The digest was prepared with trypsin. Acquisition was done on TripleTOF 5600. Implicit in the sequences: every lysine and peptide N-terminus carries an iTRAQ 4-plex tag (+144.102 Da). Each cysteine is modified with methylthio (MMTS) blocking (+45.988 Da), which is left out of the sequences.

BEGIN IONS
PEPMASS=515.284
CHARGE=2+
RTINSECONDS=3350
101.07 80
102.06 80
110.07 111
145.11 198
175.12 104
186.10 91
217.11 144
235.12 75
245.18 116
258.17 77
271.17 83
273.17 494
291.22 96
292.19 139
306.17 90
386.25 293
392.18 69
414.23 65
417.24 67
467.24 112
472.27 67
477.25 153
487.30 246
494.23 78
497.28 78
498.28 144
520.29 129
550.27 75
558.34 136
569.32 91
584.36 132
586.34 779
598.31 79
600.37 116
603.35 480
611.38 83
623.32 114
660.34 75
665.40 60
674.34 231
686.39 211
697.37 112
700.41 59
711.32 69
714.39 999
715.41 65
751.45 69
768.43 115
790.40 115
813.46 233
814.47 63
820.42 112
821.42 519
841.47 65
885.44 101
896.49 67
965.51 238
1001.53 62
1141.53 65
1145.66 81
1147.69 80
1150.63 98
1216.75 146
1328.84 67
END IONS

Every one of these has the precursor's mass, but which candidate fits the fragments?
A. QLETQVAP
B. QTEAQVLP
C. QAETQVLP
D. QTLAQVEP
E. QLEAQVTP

QLEAQVTP (E).

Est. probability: 99%
Peak annotations:
y2: 217.11
b1: 273.17
b2: 386.25
b4: 586.34
b5: 714.39
b6: 813.46
b3-H2O: 497.28
b3-NH3: 498.28
b5-NH3: 697.37
b7-H2O: 896.49
a3: 487.30
a4: 558.34
a5: 686.39